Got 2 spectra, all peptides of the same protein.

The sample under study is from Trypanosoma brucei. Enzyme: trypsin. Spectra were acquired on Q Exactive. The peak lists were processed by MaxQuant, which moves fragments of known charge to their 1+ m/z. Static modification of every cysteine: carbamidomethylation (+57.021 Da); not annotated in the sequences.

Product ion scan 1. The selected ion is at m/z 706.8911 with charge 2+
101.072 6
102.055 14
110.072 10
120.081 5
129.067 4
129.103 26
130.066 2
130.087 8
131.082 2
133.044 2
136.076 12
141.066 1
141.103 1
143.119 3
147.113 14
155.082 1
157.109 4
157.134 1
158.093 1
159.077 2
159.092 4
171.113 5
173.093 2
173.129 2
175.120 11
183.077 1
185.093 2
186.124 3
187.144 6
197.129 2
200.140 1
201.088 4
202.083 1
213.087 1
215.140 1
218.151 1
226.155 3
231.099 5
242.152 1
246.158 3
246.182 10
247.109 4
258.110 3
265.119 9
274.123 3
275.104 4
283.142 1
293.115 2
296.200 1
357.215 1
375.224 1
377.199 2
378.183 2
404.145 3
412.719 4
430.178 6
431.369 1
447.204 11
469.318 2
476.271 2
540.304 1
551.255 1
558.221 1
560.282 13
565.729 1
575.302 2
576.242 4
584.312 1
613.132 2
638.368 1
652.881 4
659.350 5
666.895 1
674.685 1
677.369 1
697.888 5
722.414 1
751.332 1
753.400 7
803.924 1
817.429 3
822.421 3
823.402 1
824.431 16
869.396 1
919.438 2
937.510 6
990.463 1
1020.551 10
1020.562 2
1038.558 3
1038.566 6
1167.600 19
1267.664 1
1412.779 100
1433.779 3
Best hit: RPVVADDAITEVK - 0.99
Marked peaks: imm. E 102.055, y_1-H2O 129.103, y_1-NH3 130.087, y_1 147.113, y_2 246.182, int(PVV) 296.200, y_3-H2O 357.215, y_3 375.224, b_7 2+ 377.199, b_8 2+ 412.719, y_4 476.271, b_11-H2O 2+ 575.302, b_11 2+ 584.312, b_6 638.368, p-H2O 2+ 697.888, b_7 753.400, b_8 824.431, b_9 937.510, b_10-H2O 1020.551, b_10 1038.558, b_11 1167.600, p 1412.779

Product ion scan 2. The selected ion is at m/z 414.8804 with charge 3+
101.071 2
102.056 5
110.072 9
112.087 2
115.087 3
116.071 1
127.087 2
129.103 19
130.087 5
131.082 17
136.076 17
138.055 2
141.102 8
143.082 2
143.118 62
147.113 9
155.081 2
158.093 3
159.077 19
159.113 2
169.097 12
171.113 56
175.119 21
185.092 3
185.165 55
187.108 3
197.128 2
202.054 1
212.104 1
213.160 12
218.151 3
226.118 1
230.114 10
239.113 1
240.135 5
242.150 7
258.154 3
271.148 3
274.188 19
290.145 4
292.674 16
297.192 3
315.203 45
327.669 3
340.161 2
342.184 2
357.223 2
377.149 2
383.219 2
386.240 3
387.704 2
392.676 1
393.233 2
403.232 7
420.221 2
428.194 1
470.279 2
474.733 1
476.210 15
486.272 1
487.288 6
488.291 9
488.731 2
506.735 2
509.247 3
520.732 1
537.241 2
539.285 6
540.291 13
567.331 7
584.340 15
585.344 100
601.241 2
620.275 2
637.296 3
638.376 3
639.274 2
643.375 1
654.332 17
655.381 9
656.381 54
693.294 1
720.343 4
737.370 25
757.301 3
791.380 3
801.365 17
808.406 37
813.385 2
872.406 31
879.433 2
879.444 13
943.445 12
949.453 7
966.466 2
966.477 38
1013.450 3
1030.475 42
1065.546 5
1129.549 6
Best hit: IVSAAM[Oxidation]NHEVR - 0.99
Marked peaks: imm. E 102.056, imm. H 110.072, imm. R-NH3 112.087, y_1-NH3 158.093, y_1 175.119, a_2 185.165, int(SAA-H2O) 212.104, b_2 213.160, int(SAA) 230.114, y_2 274.188, y_5 2+ 327.669, int(SAAM[Oxidation]) 377.149, y_6-NH3 2+ 392.676, y_3 403.232, y_7-NH3 2+ 428.194, y_9-H2O 2+ 506.735, y_4 540.291, y_5 654.332, y_6-CH4SO 737.370, y_6 801.365, y_7-CH4SO 808.406, y_7 872.406, y_8-CH4SO 879.444, y_8 943.445, y_9-CH4SO 966.477, y_9-NH3 1013.450, y_9 1030.475, y_10-CH4SO 1065.546, y_10 1129.549

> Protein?
Uncharacterized protein (Tb07.26A24.470, Q57X86).

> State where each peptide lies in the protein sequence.
RPVVADDAITEVK (365-377), IVSAAMNHEVR (599-609).

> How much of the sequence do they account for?
24 of the 698 residues, or 3%.